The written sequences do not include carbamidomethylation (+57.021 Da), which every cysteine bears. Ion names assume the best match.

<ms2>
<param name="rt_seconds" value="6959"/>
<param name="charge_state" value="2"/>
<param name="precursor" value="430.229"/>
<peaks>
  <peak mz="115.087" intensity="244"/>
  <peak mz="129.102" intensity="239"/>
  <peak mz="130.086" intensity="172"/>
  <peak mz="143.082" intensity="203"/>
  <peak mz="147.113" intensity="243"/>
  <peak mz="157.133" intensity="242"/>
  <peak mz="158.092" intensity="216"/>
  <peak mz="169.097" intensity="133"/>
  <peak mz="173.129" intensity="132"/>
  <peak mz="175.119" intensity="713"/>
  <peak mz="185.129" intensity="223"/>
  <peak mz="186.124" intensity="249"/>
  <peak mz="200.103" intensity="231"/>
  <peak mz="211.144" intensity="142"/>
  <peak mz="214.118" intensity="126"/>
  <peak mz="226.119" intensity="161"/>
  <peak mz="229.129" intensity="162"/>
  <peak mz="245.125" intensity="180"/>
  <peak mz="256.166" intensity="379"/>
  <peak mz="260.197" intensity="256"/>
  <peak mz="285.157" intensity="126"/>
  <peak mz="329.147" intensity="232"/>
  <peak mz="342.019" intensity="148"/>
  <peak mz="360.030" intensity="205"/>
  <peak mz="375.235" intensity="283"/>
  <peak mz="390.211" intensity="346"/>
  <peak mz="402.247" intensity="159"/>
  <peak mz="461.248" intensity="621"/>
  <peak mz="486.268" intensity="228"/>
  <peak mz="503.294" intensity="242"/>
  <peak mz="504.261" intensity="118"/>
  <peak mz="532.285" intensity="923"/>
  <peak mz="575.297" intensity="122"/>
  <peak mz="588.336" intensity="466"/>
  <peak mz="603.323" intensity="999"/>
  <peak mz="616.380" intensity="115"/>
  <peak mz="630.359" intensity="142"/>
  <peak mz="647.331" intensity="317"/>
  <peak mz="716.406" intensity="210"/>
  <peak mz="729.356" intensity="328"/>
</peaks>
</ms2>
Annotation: 147.113 [y1] | 260.197 [y2] | 588.336 [y5] | 129.102 [y1-H2O] | 130.086 [y1-NH3]
Proposed sequence: DGVAQELK [fairly confident, 90%]
Modifications: none | Elemental formula: C36H62N10O14 | Monoisotopic mass: 858.4447 Da | Explained intensity: 13% | Cleavages seen: 3 of 7 | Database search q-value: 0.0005 | From protein: Dihydrolipoyl dehydrogenase (lpdC, P9WHH9) | Position in protein: 252-259 | Organism: Mycobacterium tuberculosis | Observed mass: 858.443 Da | Order taken from the database: D1-V3, A4-E6

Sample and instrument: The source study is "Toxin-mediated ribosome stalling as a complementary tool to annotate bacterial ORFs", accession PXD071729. The biological material was derived from Mycobacterium tuberculosis H37Rv. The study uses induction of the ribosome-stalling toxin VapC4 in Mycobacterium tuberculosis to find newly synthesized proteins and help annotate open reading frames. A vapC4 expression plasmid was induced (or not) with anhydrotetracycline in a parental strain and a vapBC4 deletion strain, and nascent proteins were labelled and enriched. Protein digestion was performed with trypsin. The instrument used was Orbitrap Eclipse.